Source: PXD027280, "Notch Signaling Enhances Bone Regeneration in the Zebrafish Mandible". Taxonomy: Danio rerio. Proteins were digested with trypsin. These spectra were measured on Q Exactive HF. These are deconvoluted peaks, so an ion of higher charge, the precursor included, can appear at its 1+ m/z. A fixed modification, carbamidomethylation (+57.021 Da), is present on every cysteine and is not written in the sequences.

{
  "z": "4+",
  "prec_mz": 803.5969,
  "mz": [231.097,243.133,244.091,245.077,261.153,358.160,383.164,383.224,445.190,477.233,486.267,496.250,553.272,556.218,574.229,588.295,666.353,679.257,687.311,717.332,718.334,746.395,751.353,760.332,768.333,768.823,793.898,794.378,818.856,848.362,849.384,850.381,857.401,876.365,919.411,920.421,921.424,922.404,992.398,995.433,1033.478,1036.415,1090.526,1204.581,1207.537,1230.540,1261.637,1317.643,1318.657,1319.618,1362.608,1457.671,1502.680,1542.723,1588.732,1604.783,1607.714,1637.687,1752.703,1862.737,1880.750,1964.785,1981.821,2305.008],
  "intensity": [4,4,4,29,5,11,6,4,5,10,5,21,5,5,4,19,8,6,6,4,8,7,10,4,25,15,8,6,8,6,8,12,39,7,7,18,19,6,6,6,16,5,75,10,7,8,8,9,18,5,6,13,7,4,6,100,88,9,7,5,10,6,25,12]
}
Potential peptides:
- DELSELDQSNVTEDTPEGEEHPPADSENK (confidence 99%)
Modified residues: none | Monoisotopic mass: 3210.3596 Da | Backbone bonds with an ion: 14 of 28 | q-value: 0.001 | Protein match: SERPINE1 mRNA-binding protein 1 isoform X1 (serbp1a, F1Q5Q3) | Observed mass: 3210.358 Da | Residues whose order the peaks leave open: D1-E2, D7-V11, P16-H21, P23-D25, S26-E27, N28-K29
Peak annotations: b(2) (245.08) | y(2) (261.15) | b(3) (358.16) | b(4) (445.19) | y(4) (477.23) | b(5)-H2O (556.22) | b(5) (574.23) | b(6) (687.31) | y(7) (760.33) | y(14)²⁺ (768.33) | y(15)²⁺ (818.86) | y(8) (857.40) | y(16)²⁺ (876.37) | b(11) (1230.54) | y(17)-H2O (1862.74) | y(17) (1880.75) | y(18)-NH3 (1964.79) | y(18) (1981.82)